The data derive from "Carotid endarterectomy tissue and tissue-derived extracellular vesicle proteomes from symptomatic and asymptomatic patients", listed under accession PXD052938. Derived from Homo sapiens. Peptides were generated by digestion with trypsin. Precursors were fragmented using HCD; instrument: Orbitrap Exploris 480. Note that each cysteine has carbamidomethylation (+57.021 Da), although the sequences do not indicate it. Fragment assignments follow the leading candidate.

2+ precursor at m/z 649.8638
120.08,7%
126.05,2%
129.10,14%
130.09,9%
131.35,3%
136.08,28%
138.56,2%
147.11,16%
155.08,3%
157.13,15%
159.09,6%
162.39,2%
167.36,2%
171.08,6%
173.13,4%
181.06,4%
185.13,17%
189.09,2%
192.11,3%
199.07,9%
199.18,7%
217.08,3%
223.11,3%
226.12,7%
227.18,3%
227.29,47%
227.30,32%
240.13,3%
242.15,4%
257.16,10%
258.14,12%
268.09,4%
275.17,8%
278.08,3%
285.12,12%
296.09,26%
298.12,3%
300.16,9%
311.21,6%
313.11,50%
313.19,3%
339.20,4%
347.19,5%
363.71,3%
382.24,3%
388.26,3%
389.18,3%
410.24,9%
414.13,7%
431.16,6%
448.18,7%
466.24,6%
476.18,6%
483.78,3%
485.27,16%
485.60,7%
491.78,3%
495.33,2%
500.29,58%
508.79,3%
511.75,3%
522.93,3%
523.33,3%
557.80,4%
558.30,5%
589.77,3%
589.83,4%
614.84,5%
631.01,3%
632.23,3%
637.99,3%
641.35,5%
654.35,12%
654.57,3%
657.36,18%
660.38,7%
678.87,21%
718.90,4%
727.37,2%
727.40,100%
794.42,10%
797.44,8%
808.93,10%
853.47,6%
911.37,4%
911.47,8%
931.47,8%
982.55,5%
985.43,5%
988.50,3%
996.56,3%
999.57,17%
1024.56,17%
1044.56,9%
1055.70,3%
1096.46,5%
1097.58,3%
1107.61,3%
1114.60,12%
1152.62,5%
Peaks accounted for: 147.11 = y1, 275.17 = y2, 388.26 = y3, 999.57 = y8, 500.29 = y8++, 1114.60 = y9, 557.80 = y9++, 185.13 = b2, 300.16 = b3, 911.47 = b8, 1024.56 = b9, 1152.62 = b10, 129.10 = y1-H2O, 130.09 = y1-NH3, 257.16 = y2-H2O, 258.14 = y2-NH3, 982.55 = y8-NH3, 491.78 = y8-NH3++, 1097.58 = y9-NH3, 157.13 = a2, 996.56 = a9, 641.35 = prec-NH3++, 159.09 = W immonium, 558.30 = y9++ 13C
Top hit: ALDPARWTIQK (confident)
Modifications: none
Elemental formula: C59H95N17O16
Precursor mass error: -0.9 ppm
Matched intensity: 29%
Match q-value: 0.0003
From protein: Amine oxidase [copper-containing] 3 (AOC3, Q16853)
Position in protein: 253-263